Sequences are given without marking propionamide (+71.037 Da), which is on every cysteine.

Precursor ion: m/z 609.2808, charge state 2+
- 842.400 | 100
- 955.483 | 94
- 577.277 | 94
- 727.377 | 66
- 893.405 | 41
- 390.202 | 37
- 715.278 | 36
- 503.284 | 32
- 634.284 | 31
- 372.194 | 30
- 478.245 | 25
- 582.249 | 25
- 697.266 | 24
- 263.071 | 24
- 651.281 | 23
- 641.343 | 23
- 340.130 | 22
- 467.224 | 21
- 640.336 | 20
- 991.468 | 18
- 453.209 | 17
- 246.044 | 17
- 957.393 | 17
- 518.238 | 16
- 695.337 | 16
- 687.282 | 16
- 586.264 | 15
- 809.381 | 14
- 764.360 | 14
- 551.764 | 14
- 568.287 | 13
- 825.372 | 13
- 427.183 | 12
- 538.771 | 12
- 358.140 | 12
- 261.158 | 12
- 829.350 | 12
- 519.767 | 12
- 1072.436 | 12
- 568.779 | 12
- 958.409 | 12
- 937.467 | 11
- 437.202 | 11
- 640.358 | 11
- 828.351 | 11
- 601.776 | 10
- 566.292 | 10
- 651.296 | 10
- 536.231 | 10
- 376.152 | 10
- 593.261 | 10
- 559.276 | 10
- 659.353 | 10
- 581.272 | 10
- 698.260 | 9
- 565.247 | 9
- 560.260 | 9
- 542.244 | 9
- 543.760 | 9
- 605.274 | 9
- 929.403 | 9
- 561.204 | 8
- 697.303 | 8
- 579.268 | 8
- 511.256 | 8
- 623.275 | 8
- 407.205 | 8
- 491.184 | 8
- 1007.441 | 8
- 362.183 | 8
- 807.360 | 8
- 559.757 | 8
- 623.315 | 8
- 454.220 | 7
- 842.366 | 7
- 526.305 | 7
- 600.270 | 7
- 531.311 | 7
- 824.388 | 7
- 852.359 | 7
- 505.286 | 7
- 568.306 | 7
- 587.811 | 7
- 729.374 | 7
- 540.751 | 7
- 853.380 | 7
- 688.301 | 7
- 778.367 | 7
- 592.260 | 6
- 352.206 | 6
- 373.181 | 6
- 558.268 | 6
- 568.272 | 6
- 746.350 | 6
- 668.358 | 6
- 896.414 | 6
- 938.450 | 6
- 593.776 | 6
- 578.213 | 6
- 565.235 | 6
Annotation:
  261.158 y2
  390.202 y3
  503.284 y4
  640.336 y5
  727.377 y6
  842.400 y7
  955.483 y8
  478.245 y8(2+)
  551.764 y9(2+)
  263.071 b2
  376.152 b3
  491.184 b4
  578.213 b5
  715.278 b6
  358.140 b6(2+)
  828.351 b7
  957.393 b8
  536.231 b9(2+)
  372.194 y3-H2O
  623.315 y5-NH3
  824.388 y7-H2O
  825.372 y7-NH3
  937.467 y8-H2O
  938.450 y8-NH3
  519.767 y9-CH4SO(2+)
  427.183 b4-CH4SO
  697.266 b6-H2O
  764.360 b7-CH4SO
  893.405 b8-CH4SO
  1007.441 b9-CH4SO
  687.282 a6
  929.403 a8
  577.277 precursor-CH4SO(2+)
  600.270 precursor-H2O(2+)
  453.209 int LDSH
  467.224 int SHLE
Putative peptide: DM[+15.9949]LDSHLENK
ID confidence: firm, 99%
Modified residues: oxidation on M2; Formula: C49H80N14O20S; Calculated monoisotopic mass: 1216.5394 Da; Error: +6.3 ppm; Intensity explained: 57%; Bond coverage: 9 of 9; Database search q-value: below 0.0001; Protein match: NIF3-like protein 1 (NIF3L1, Q9GZT8); Location: 352-361; Organism: Homo sapiens; Residues whose order the peaks leave open: none

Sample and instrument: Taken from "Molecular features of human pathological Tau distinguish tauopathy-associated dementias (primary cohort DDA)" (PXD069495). organism=Homo sapiens. Recorded for this sample: material: cerebral cortex; clinical group: Alzheimer disease; extract: sarkosyl-insoluble fraction. The digest was prepared with trypsin. Instrument | timsTOF Pro.